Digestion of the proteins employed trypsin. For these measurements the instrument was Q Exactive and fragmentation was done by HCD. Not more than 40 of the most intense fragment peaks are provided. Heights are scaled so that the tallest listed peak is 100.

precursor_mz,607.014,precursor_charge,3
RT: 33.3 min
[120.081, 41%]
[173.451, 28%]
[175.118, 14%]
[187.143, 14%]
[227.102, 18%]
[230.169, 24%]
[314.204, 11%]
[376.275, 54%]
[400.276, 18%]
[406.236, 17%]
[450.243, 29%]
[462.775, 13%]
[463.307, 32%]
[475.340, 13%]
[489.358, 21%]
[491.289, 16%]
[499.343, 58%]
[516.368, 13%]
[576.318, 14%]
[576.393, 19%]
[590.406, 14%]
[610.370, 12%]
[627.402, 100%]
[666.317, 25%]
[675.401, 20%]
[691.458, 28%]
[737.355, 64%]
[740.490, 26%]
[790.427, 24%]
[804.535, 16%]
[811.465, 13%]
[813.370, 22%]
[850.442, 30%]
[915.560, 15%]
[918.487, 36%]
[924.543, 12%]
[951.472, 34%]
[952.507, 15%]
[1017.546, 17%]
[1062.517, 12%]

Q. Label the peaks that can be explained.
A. 120.081 (imm F) | 175.118 (y1) | 230.169 (whole tag) | 400.276 (b2) | 450.243 (y3) | 499.343 (b3) | 610.370 (b4-NH3) | 627.402 (b4) | 666.317 (y5) | 737.355 (y6) | 740.490 (b5) | 850.442 (y7) | 951.472 (y8) | 1062.517 (y9-NH3)

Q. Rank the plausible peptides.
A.
* [TMT6plex]-LGVQLQTIATDFQR | confident, 99%